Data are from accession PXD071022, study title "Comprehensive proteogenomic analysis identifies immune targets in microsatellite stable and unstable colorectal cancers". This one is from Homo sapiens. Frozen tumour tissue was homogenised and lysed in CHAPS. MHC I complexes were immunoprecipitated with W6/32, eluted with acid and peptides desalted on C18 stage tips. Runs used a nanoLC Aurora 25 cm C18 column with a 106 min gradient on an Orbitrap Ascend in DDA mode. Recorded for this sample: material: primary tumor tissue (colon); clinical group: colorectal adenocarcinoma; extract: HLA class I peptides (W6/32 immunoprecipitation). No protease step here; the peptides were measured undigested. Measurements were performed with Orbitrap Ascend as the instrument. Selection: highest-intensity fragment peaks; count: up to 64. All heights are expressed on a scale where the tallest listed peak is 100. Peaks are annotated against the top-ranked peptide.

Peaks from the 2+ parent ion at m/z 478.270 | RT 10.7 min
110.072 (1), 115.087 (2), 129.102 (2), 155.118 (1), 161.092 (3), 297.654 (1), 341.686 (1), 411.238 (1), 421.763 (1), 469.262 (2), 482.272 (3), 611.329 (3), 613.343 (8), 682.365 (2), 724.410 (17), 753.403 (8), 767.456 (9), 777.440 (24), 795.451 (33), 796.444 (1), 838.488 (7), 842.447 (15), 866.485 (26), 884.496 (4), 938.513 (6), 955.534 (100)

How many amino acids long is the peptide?
It contains 9 residues.

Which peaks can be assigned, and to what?
161.092 y2
469.262 parent-H2O²⁺
482.272 b4
611.329 int PRDNK
682.365 int PRDNKA
724.410 b6
767.456 a7
777.440 b7-H2O
795.451 b7
838.488 a8
842.447 y8
866.485 b8
955.534 parent

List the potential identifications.
IPRDNKAAA
Certainty: near certain, 99%

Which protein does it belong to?
Cyclin-D1-binding protein 1 (CCNDBP1, O95273), residues 165 to 173.